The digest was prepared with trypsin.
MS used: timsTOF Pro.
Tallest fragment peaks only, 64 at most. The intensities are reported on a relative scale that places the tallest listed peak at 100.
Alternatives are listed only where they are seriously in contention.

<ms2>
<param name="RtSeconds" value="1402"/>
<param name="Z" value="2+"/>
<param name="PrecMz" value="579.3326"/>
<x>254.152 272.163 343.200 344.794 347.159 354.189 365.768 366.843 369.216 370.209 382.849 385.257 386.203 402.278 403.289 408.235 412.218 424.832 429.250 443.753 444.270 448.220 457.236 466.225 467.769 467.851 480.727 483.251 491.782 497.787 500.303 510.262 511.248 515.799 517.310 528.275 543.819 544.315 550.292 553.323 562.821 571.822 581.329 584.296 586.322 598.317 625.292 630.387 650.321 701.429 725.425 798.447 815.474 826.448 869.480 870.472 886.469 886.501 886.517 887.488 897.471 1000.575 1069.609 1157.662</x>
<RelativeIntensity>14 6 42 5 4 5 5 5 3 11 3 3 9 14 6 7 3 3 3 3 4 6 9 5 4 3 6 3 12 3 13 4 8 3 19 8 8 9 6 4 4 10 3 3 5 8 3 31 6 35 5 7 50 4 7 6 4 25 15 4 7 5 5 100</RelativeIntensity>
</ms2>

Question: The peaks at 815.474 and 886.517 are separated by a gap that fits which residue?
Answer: For a gap of 71.043, the match is alanine (A), with residue mass 71.037.

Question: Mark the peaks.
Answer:
- y3 +VKR, 402.278
- y4 +D, 517.310
- y5 +L, 630.387
- y6 +A, 701.429
- y7 +N, 815.474
- y7^2, 408.235
- y8 +A, 886.517
- y8^2, 443.753
- y9^2 +L, 500.303
- y10^2 +S, 543.819
- b3 +ASL, 272.163
- b4 +A, 343.200
- b5 +N, 457.236
- b6 +A, 528.275
- y3-NH3, 385.257
- y7-NH3, 798.447
- y8-NH3, 869.480
- y9-NH3^2, 491.782
- y10-NH3, 1069.609
- b3-H2O, 254.152
- b6-H2O, 510.262
- b6-NH3, 511.248
- precursor, 1157.662
- int. LANA, 370.209
- int. SLAN, 386.203
- y10^2 M+1, 544.315

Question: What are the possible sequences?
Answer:
1) ASLANALDVKR - firm, 99%